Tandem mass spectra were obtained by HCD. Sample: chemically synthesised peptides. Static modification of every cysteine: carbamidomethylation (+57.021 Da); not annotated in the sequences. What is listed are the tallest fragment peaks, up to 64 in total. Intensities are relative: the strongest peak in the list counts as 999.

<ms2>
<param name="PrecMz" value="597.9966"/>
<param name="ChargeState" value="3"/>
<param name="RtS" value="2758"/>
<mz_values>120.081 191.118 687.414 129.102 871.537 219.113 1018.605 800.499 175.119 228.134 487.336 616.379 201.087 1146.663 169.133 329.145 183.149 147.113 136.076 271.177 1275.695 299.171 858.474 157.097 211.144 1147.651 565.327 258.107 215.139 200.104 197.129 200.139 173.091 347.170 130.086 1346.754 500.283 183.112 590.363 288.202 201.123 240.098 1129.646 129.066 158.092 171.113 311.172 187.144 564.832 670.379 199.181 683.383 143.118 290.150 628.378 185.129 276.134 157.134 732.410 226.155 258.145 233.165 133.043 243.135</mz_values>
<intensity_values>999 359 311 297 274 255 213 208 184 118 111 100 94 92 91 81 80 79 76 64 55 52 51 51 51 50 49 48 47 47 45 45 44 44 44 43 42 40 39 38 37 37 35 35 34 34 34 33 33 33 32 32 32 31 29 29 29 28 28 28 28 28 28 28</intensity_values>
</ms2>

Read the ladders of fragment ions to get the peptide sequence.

Neutral precursor mass: 1790.968 Da, from m/z 597.9966 at charge 3+.

Stepping through the y ions from the C-terminus, beginning from water plus a proton (19.018):
y1 175.119: +156.101 = R
y2 288.202: +113.083 = L/I
y4 487.336: +199.134 = possibly A + K (order not shown)
y5 616.379: +129.043 = E
y6 687.414: +71.035 = A
y7 800.499: +113.085 = L/I
y8 871.537: +71.038 = A
y9 1018.605: +147.068 = F
y10 1146.663: +128.058 = Q
y11 1275.695: +129.032 = E
Between the last y ion and the whole peptide (MH+): 516.28 = a gap that this step does not resolve

b series, N-terminal end first, starting from the mass of a proton (1.007):
b2 219.113: +218.106 = possibly A + F (order not shown)
b3 290.150: +71.037 = A
b4 347.170: +57.020 = G

Joining the ladders at b 347.170 and y 1275.695: 170.12 = possibly A + V, or G + L/I (order not shown)

So far the sequence reads [gap 218.106]AG[gap 170.12]EQFALAE[gap 199.134]LR, with masses in place of the unread parts. Read L as L or I.

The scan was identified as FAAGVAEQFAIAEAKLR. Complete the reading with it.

FA accounts for the 218.106 gap (calc. 218.106).
VA accounts for the 170.12 gap (calc. 170.106).
AK accounts for the 199.134 gap (calc. 199.132).
Whole peptide: calculated 1790.968 Da, measured 1790.968.

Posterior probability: 99%
Fragment assignments:
| m/z | ion |
|---|---|
| 175.119 | y1+ |
| 288.202 | y2+ |
| 487.336 | y4+ |
| 616.379 | y5+ |
| 687.414 | y6+ |
| 800.499 | y7+ |
| 871.537 | y8+ |
| 1018.605 | y9+ |
| 1146.663 | y10+ |
| 1275.695 | y11+ |
| 1346.754 | y12+ |
| 219.113 | b2+ |
| 290.150 | b3+ |
| 347.170 | b4+ |
| 158.092 | y1-NH3+ |
| 271.177 | y2-NH3+ |
| 200.139 | y3-NH3++ |
| 1129.646 | y10-NH3+ |
| 564.832 | y10-H2O++ |
| 565.327 | y10-NH3++ |
| 191.118 | a2+ |
| 129.066 | AG internal |
| 129.102 | GV-CO internal |
| 143.118 | VA-CO internal |
| 157.097 | GV internal |
| 157.134 | AI-CO internal |
| 171.113 | VA internal |
| 173.091 | AE-CO internal |
| 185.129 | AI internal |
| 200.104 | AAG internal |
| 201.087 | AE internal |
| 228.134 | AGV internal |
| 240.098 | EQ-H2O internal |
| 258.107 | EQ internal |
| 276.134 | QF internal |
| 299.171 | AAGV internal |
| 329.145 | AEQ internal |
| 120.081 | immonium F |